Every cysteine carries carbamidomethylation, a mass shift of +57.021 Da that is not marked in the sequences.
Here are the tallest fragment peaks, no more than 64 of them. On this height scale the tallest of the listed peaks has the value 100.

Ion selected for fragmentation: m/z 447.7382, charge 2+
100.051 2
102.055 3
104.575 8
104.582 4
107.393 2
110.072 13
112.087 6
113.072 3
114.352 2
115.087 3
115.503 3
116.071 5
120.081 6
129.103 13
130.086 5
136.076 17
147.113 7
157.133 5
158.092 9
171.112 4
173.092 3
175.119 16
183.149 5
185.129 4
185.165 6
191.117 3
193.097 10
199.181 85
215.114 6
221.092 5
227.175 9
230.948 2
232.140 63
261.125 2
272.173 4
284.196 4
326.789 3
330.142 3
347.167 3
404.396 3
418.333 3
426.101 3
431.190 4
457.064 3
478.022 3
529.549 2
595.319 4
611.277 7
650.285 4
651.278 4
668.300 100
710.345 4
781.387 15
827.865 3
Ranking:
#1 LIGYTDGR (prob. 0.99)
PTMs: none
Molecular formula: C39H63N11O13
Share of listed intensity explained: 72%
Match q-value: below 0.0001
From protein: Aminotransferase, class III (L490_1664, A0ABR4RCC0)
Organism: Bordetella bronchiseptica
Measured neutral mass: 893.462 Da
Annotated peaks: 112.087 (imm. R-NH3); 136.076 (imm. Y); 158.092 (y1-NH3); 171.112 (internal IG); 175.119 (y1); 193.097 (internal GY-CO); 199.181 (a2); 215.114 (y2-NH3); 221.092 (internal GY); 227.175 (b2); 232.140 (y2); 284.196 (b3); 330.142 (y3-NH3); 347.167 (y3); 431.190 (y4-NH3); 611.277 (y5); 650.285 (y6-H2O); 651.278 (y6-NH3); 668.300 (y6); 781.387 (y7)

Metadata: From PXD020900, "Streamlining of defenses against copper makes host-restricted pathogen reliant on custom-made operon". Species: Bordetella bronchiseptica. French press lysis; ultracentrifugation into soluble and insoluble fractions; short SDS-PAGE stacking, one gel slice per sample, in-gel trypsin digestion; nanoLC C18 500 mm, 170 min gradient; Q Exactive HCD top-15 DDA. Recorded for this sample: material: cells; medium: Stainer-Scholte medium. Proteins were proteolysed with trypsin. The measurements were made on Q Exactive.